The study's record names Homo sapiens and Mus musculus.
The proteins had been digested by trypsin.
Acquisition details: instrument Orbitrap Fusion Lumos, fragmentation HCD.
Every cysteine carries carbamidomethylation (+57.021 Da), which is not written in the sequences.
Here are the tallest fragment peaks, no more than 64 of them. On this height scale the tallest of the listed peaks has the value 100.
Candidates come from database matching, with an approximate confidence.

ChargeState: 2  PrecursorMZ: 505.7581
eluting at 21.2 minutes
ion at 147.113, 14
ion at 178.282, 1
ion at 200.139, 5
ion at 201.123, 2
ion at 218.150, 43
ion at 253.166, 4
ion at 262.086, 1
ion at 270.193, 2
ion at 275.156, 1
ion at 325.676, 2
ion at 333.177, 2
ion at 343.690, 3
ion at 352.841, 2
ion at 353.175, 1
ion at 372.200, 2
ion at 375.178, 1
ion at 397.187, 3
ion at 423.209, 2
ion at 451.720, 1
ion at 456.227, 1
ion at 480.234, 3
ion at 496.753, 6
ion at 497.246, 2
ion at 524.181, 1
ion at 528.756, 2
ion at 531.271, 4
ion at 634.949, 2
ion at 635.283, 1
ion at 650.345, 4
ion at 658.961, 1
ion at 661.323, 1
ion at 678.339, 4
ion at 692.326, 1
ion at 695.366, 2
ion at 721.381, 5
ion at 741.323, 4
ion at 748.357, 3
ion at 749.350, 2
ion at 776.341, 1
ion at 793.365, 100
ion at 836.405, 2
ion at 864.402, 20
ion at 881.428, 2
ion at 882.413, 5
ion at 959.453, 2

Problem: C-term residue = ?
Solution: K, that is, lysine.

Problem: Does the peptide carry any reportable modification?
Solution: No, none.

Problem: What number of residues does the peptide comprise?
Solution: It has 8 residues.

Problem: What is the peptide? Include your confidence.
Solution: LRTCFDAK (prob. 99%)

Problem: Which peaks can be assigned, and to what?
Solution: 147.113 [y1] | 218.150 [y2] | 333.177 [y3] | 741.323 [y6] | 270.193 [b2] | 531.271 [b4] | 678.339 [b5] | 793.365 [b6] | 397.187 [b6^2] | 864.402 [b7] | 200.139 [y2-H2O] | 201.123 [y2-NH3] | 253.166 [b2-NH3] | 776.341 [b6-NH3] | 650.345 [a5] | 836.405 [a7] | 496.753 [precursor-H2O^2] | 497.246 [precursor-NH3^2] | 262.086 [internal TC] | 524.181 [internal TCFD]

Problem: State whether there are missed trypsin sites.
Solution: Missed cleavage count: 1; located after R2.

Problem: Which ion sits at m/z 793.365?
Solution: The signal at m/z 793.365 corresponds to b6, namely the first 6 residues (LRTCFD), charge 1+.

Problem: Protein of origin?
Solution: Folliculin-interacting protein 1 (FNIP1, Q8TF40, Homo sapiens), residues 670 to 677.